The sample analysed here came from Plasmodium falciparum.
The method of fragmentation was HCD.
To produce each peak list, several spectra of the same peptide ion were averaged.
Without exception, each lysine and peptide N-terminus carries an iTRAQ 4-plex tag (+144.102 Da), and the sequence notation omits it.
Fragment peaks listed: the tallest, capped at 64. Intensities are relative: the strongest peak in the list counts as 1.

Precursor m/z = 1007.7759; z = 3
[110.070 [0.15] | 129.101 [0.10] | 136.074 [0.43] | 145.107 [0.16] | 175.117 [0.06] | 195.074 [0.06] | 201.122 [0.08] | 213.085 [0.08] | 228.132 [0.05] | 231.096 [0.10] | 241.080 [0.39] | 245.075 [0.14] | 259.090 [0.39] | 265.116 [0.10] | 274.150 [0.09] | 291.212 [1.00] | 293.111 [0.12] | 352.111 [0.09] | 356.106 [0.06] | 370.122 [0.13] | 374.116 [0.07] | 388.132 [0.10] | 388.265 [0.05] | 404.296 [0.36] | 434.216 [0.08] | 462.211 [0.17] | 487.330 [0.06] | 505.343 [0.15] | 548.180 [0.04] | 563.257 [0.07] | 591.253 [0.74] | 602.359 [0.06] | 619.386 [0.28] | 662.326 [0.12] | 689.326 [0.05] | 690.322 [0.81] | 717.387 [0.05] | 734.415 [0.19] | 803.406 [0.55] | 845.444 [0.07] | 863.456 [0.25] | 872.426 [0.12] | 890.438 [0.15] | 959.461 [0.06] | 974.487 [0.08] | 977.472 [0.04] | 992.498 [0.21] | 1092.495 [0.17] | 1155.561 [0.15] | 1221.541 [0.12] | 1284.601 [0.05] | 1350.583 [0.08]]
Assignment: EGMEVLSSDEEEEEEYEEDNTLK (prob. 99%)
Chemical formula: C119[13C]6H193N27[15N]2O55S
Backbone bonds with an ion: 19 of 22
Taxon: Plasmodium falciparum
Peak labels: 291.212 y1 | 690.322 b5 | 591.253 b4 | 803.406 b6 | 136.074 imm(Y) | 259.090 int EE | 241.080 int EE-H2O | 404.296 y2 | 619.386 y4 | 863.456 y6 | 992.498 y7 | 734.415 y5 | 1092.495 b9 | 462.211 b3 | 145.107 whole tag | 505.343 y3 | 1155.561 y8 | 890.438 b7 | 245.075 int DE | 370.122 int EEE-H2O | 872.426 b7-H2O | 662.326 a5 | 293.111 int EY | 1221.541 b10 | 265.116 int EY-CO | 231.096 int EE-CO | 388.132 int EEE | 274.150 b1 | 1350.583 b11 | 434.216 a3 | 974.487 y7-H2O | 201.122 int LS | 374.116 int DEE | 563.257 a4 | 845.444 y6-H2O | 356.106 int DEE-H2O | 602.359 y4-NH3 | 487.330 y3-H2O | 959.461 b8-H2O | 1284.601 y9 | 717.387 y5-NH3 | 977.472 b8